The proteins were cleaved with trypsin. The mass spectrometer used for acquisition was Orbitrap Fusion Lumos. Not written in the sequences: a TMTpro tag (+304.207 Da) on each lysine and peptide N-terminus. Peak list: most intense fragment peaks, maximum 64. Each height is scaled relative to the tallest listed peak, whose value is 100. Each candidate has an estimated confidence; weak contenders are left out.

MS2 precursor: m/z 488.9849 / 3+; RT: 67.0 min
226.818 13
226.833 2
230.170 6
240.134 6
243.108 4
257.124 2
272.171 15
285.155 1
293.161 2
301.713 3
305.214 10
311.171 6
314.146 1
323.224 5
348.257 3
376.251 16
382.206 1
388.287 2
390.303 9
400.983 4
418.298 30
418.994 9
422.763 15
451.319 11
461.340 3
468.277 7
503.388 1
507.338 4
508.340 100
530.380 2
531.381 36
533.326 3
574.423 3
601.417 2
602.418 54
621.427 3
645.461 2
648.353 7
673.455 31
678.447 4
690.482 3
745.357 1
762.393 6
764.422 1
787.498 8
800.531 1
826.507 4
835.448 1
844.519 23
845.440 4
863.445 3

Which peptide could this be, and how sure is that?
ILAANGIGK
Match probability: 99%

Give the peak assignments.
m/z 451.319: y1
m/z 508.340: y2
m/z 621.427: y3
m/z 678.447: y4
m/z 418.298: b1
m/z 531.381: b2
m/z 602.418: b3
m/z 673.455: b4
m/z 787.498: b5
m/z 844.519: b6
m/z 826.507: b6-H2O
m/z 390.303: a1
m/z 503.388: a2
m/z 574.423: a3
m/z 645.461: a4
m/z 243.108: internal ANG
m/z 257.124: internal AAN
m/z 285.155: internal NGI
m/z 314.146: internal AANG
m/z 305.214: cleaved tag

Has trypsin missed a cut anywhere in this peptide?
Zero missed sites.